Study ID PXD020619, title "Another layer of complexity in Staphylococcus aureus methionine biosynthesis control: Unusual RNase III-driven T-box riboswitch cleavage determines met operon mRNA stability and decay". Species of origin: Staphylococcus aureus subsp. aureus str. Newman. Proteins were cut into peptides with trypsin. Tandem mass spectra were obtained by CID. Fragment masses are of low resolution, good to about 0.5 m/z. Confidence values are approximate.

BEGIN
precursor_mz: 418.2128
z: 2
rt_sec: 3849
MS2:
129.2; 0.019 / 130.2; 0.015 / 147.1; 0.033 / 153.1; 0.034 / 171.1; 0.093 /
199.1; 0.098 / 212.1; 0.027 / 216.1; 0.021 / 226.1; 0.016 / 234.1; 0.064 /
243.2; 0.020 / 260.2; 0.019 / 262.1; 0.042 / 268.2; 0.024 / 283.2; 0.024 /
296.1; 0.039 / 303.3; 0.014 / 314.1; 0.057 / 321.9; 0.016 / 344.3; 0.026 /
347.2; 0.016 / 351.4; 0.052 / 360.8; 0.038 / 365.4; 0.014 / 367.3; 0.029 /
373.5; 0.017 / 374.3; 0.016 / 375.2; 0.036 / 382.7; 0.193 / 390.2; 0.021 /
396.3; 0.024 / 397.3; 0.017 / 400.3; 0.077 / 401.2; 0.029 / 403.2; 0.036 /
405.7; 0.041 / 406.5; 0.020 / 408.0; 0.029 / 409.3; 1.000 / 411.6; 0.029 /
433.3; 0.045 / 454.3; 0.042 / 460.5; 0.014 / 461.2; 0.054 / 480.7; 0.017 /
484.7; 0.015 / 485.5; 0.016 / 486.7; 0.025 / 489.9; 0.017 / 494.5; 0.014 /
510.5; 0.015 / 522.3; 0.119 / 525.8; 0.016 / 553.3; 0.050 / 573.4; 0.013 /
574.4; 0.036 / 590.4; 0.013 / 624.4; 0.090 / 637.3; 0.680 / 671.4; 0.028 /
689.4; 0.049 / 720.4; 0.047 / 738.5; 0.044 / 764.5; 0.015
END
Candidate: (+26.02)-ATDFIDK
Estimated confidence: 70%
Also possible: none close
Neutral mass: 834.411 Da
Annotation:
| m/z | ion |
|---|---|
| 147.1 | y1 |
| 262.1 | y2 |
| 375.2 | y3 |
| 522.3 | y4 |
| 637.3 | y5 |
| 738.5 | y6 |
| 199.1 | b2 |
| 314.1 | b3 |
| 461.2 | b4 |
| 574.4 | b5 |
| 689.4 | b6 |
| 720.4 | y6-H2O |
| 296.1 | b3-H2O |
| 671.4 | b6-H2O |
| 171.1 | a2 |
| 409.3 | prec-H2O^2 |